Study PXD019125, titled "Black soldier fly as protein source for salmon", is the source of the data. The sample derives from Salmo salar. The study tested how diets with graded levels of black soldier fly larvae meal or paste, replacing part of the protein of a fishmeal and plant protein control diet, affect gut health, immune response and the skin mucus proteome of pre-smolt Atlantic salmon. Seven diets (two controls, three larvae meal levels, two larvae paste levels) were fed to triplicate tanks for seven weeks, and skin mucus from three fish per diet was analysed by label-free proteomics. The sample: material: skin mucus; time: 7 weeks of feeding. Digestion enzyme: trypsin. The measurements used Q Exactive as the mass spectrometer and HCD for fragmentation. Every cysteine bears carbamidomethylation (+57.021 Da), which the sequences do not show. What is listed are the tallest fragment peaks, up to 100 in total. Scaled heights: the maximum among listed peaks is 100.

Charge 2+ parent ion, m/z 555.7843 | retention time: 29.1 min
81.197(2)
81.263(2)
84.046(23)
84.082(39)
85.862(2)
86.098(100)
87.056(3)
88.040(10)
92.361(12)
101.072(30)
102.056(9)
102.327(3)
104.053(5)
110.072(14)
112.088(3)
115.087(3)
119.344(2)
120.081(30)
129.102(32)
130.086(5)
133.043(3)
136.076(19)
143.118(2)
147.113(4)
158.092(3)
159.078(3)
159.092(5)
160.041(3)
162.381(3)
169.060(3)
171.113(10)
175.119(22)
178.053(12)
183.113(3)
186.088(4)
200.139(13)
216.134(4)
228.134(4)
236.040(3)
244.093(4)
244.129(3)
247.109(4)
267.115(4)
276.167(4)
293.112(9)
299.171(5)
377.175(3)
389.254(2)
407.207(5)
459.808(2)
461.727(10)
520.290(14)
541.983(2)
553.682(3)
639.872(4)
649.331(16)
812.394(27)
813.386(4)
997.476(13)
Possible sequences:
1. LGQYEIMTR, probability 99%
Elemental formula: C48H79N13O15S
Precursor mass error: +0.1 ppm
Share of listed intensity explained: 56%
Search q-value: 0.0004
Neutral mass: 1109.554 Da
Stretches of unproven order: none
Assignments:
- 175.119: y1
- 276.167: y2
- 407.207: y3
- 520.290: y4
- 649.331: y5
- 812.394: y6
- 997.476: y8
- 171.113: b2
- 299.171: b3
- 158.092: y1-NH3
- 461.727: y7-H2O++
- 143.118: a2
- 186.088: int GQ
- 293.112: int YE
- 84.046: immonium E-H2O
- 86.098: immonium L/I
- 101.072: immonium Q
- 102.056: immonium E
- 104.053: immonium M
- 112.088: immonium R-NH3
- 136.076: immonium Y